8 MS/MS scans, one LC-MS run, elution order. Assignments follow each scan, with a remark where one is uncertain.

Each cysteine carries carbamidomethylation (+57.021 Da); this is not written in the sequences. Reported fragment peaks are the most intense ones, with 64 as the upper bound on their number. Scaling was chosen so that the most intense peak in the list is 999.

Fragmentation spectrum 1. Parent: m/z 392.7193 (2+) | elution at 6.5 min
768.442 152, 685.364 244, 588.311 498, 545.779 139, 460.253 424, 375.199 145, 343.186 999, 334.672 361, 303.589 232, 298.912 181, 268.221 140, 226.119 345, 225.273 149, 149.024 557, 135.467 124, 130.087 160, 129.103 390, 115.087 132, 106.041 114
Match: VPQSTPR (prob. 0.75)
Identified fragments: [(226.119, "int. PQ"), (334.672, "y6-NH3^2"), (343.186, "y6^2"), (460.253, "y4"), (588.311, "y5"), (685.364, "y6")]

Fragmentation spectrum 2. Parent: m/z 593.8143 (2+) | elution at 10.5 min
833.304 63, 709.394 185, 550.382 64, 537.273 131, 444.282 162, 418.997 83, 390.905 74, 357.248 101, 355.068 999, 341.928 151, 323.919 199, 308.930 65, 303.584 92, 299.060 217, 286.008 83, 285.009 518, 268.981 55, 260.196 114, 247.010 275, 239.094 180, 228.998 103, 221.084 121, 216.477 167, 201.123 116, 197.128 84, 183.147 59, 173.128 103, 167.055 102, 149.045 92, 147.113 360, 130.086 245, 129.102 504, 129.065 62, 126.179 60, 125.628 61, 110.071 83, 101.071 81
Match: LSNYHQSPIK (prob. 0.98)
Mods: none
Monoisotopic mass: 1185.6142 Da
Precursor mass error: -0.1 ppm
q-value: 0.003
From protein: GOLD domain-containing protein (H312_00660, A0A059F4K4)
Stretches of unproven order: N3-Y4, H5-Q6
Identified fragments: [(101.071, "imm(Q)"), (110.071, "imm(H)"), (129.102, "y1-H2O"), (130.086, "y1-NH3"), (147.113, "y1"), (173.128, "a2"), (201.123, "b2"), (260.196, "y2"), (357.248, "y3"), (444.282, "y4"), (537.273, "y9^2"), (709.394, "y6")]

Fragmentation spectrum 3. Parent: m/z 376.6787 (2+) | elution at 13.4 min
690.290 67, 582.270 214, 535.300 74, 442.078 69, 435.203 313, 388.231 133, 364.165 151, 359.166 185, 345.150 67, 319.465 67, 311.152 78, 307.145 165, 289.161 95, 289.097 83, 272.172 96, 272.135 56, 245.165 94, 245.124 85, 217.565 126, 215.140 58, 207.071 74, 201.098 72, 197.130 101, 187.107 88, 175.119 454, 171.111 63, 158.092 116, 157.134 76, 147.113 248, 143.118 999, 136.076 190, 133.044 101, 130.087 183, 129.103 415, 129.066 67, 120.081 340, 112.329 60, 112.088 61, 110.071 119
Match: no confident match

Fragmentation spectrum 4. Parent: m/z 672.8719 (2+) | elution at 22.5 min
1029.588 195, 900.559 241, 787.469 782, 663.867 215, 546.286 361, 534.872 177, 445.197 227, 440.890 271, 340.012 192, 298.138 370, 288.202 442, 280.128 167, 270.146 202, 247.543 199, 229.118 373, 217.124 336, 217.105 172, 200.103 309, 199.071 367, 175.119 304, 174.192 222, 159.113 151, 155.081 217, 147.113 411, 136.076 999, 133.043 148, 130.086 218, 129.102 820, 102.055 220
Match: ESVEIIKEELR (prob. 0.95)
Mods: none
Monoisotopic mass: 1343.7296 Da
Precursor mass error: -0.3 ppm
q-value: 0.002
From protein: GTP-binding protein YchF (H312_01128, A0A059F3B2)
Stretches of unproven order: E1-V3, I6-K7
Identified fragments: [(102.055, "a1"), (175.119, "y1"), (199.071, "b2-H2O"), (229.118, "int. VE"), (288.202, "y2"), (298.138, "b3-H2O"), (445.197, "b4"), (546.286, "y4"), (663.867, "p-H2O^2"), (787.469, "y6"), (900.559, "y7"), (1029.588, "y8")]

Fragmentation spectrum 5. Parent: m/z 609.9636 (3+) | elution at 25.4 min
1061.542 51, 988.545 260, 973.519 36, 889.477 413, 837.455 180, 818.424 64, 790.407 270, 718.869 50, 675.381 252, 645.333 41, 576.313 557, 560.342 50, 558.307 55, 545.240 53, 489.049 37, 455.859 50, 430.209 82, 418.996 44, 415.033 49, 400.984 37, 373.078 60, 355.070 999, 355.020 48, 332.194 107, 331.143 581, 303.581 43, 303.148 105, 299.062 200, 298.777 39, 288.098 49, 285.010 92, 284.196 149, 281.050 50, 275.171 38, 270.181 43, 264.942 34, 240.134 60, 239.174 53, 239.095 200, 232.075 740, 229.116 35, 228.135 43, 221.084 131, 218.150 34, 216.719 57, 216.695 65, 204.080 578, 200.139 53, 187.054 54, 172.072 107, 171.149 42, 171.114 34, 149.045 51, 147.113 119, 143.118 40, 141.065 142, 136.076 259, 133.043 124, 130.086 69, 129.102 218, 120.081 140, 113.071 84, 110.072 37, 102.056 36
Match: NGGYFDIDKEESINVK (prob. 0.90)
Mods: none
Monoisotopic mass: 1826.8687 Da
Precursor mass error: +0.2 ppm
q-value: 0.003
From protein: SEC63 domain-containing protein (H312_02576, A0A059EZ59)
Stretches of unproven order: N1-G2, G3-Y4, D6-I7, D8-K9, S12-V15
Identified fragments: [(102.056, "imm(E)"), (120.081, "imm(F)"), (129.102, "y1-H2O"), (130.086, "y1-NH3"), (136.076, "imm(Y)"), (147.113, "y1"), (172.072, "b2"), (560.342, "y5"), (645.333, "y11^2"), (718.869, "y12^2"), (818.424, "y7"), (1061.542, "y9")]

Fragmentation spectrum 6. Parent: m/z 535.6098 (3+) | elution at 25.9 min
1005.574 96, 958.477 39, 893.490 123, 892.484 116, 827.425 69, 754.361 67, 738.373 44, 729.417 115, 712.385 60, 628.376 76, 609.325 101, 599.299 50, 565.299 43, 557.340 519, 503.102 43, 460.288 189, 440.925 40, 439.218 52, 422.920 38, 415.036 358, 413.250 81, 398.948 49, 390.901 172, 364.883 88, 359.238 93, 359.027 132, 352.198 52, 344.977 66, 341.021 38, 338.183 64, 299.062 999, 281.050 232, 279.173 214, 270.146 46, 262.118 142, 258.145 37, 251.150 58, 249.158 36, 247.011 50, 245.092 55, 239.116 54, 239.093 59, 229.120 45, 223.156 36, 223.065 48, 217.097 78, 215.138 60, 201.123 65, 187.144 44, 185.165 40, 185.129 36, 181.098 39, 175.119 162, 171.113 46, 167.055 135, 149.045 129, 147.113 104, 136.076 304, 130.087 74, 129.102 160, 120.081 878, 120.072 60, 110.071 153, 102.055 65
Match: KGINPEDLEGIYEK (prob. 0.85)
Mods: none
Monoisotopic mass: 1603.8094 Da
Precursor mass error: -1.1 ppm
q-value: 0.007
From protein: Large ribosomal subunit protein uL18 C-terminal eukaryotes domain-containing protein (H312_02061, A0A059F0M7)
Stretches of unproven order: K1-N4, P5-L8, G10-I11, Y12-E13
Identified fragments: [(102.055, "imm(E)"), (129.102, "y1-H2O"), (130.087, "y1-NH3"), (136.076, "imm(Y)"), (147.113, "y1"), (258.145, "y2-H2O"), (413.250, "b4"), (439.218, "y3"), (609.325, "y5"), (738.373, "y6")]
Probably mixed in: FNVTHLYTAPTAIR (3+), giving y1 175.119, b2 262.118, y3 359.238, y4 460.288, y5 557.340, y6 628.376, y8 892.484, y9 1005.574

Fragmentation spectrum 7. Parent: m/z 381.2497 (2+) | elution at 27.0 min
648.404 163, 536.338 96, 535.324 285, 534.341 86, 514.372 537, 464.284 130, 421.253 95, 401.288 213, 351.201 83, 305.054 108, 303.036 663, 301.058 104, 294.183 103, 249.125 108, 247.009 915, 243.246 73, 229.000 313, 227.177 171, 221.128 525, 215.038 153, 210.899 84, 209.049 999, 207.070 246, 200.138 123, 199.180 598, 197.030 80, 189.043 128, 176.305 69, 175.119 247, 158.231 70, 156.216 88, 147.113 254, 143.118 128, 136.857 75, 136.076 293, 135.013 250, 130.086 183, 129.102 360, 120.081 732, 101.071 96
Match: ILALGFK (prob. 0.50); or LIALGFK (prob. 0.50)
Mass alone cannot separate the I and L versions.
Identified fragments, taking the likeliest candidate: [(120.081, "imm(F)"), (129.102, "y1-H2O"), (130.086, "y1-NH3"), (147.113, "y1"), (199.180, "a2"), (227.177, "b2"), (294.183, "y2"), (351.201, "y3"), (464.284, "y4"), (535.324, "y5"), (648.404, "y6")]

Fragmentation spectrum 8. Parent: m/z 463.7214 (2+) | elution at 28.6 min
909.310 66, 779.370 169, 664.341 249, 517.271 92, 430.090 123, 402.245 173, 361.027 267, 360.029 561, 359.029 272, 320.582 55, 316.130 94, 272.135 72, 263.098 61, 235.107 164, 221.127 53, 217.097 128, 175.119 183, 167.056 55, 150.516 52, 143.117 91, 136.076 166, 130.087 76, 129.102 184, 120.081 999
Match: FDFDLNR (prob. 0.95)
Mods: none
Monoisotopic mass: 925.4294 Da
Precursor mass error: -1.2 ppm
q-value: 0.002
From protein: Alanine--tRNA ligase (H312_02481, A0A059EZG4)
Stretches of unproven order: L5-N6
Identified fragments: [(120.081, "imm(F)"), (175.119, "y1"), (235.107, "a2"), (263.098, "b2"), (272.135, "y2-NH3"), (402.245, "y3"), (517.271, "y4"), (664.341, "y5"), (779.370, "y6")]

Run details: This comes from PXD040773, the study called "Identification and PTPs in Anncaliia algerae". Biological source: Anncaliia algerae. The study sought new polar tube proteins of the microsporidian Anncaliia algerae. Polar tubes were purified from germinated spores, and their proteins were extracted in three ways (total extract, SDS extract, and sequential SDS then DTT extract) and identified by LC-MS/MS. Proteins were digested with trypsin. Instrument: Q Exactive HF (fragmentation by HCD).